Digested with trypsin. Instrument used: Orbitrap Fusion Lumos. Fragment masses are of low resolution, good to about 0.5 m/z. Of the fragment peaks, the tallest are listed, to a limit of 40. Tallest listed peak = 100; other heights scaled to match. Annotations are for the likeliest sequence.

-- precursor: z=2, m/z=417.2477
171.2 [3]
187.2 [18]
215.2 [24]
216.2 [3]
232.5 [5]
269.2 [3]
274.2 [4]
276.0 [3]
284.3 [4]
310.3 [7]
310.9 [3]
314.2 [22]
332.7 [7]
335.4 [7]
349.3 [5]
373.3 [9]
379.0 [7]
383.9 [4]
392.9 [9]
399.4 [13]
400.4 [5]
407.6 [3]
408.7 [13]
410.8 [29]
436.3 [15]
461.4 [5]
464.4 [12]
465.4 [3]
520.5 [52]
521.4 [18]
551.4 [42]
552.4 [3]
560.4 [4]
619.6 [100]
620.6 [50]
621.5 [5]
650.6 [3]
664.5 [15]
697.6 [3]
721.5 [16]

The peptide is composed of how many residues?
A total of 7 residues.

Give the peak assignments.
274.2 -> y2 +VR, 373.3 -> y3 +V, 520.5 -> y4 +F, 619.6 -> y5 +V, 310.3 -> y5++, 215.2 -> b2 +DV, 314.2 -> b3 +V, 461.4 -> b4 +F, 560.4 -> b5 +V, 187.2 -> a2, 521.4 -> y4 isotope, 620.6 -> y5 isotope

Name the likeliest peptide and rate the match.
DVVFVVR
Conf.: firm, 98%